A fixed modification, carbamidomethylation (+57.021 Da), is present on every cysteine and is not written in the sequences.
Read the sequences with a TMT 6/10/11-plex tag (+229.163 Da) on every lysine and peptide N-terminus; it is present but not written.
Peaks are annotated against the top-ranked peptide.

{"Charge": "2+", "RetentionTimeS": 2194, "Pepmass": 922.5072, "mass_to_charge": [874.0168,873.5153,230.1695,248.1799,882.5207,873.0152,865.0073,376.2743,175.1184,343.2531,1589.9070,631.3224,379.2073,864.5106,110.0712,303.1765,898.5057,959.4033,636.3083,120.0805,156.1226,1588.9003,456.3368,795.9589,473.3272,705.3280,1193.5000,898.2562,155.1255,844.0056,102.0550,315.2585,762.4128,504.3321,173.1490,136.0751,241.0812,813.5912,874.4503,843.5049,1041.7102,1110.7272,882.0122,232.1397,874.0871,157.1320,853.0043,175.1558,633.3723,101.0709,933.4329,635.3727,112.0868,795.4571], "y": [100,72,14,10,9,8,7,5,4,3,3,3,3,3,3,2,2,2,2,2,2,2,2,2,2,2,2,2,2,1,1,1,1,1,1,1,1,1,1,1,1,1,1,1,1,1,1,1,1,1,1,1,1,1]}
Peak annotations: 175.1184 y1, 232.1397 y2, 379.2073 y3, 636.3083 y5, 343.2531 b1, 456.3368 b2, 813.5912 b3, 1041.7102 b5, 705.3280 y6-H3PO4, 933.4329 y8-H3PO4, 1110.7272 b6-H3PO4, 315.2585 a1, 873.5153 parent-H3PO4++, 101.0709 immonium Q, 102.0550 immonium E, 112.0868 immonium R-NH3, 120.0805 immonium F, 230.1695 tag ion, 874.0168 parent-H3PO4++ iso1
Candidate peptides: {"LIKVES(+79.97)QEFGR": "99%"}
Modified residues: phosphorylation on S6
Theoretical neutral mass: 1843.0010 Da
Mass error: -0.6 ppm
Bonds covered: 8 of 10
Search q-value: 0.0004
Protein's organism: Danio rerio
Observed mass: 1843.000 Da

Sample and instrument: Species of origin: Danio rerio. The digestion used trypsin. Which instrument and fragmentation? Q Exactive Plus and HCD.